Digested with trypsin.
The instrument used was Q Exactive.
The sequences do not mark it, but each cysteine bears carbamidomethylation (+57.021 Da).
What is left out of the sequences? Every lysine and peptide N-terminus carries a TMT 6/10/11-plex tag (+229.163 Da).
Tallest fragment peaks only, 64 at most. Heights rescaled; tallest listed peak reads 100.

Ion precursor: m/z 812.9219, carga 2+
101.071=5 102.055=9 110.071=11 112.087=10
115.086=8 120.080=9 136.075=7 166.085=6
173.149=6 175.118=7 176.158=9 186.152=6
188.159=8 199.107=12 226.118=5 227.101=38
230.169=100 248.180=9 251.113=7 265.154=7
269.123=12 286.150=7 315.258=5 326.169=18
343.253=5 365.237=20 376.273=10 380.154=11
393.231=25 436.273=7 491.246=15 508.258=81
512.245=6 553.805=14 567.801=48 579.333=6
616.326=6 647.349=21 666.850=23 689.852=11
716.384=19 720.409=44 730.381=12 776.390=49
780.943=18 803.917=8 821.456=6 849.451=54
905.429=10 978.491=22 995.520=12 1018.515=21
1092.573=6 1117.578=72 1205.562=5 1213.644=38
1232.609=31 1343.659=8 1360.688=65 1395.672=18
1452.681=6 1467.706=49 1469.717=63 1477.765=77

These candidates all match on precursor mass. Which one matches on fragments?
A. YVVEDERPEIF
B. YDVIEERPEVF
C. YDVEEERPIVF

The answer is B.

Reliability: 99%
Labelled peaks:
immonium E: 102.055
immonium R-17: 112.087
immonium F: 120.080
immonium Y: 136.075
y1: 166.085
PE-28 internal: 199.107
PE internal: 227.101
tag ion: 230.169
y2: 265.154
ER internal: 286.150
PEV internal: 326.169
a1: 365.237
b1: 393.231
y4: 491.246
b2: 508.258
EERP internal: 512.245
b7(2+): 567.801
a3: 579.333
b8(2+): 616.326
y5: 647.349
b4: 720.409
b10(2+): 730.381
y6: 776.390
p-18(2+): 803.917
a5: 821.456
b5: 849.451
y7: 905.429
b6: 978.491
y8: 1018.515
y9: 1117.578
b8-18: 1213.644
y10: 1232.609
b9-17: 1343.659
b9: 1360.688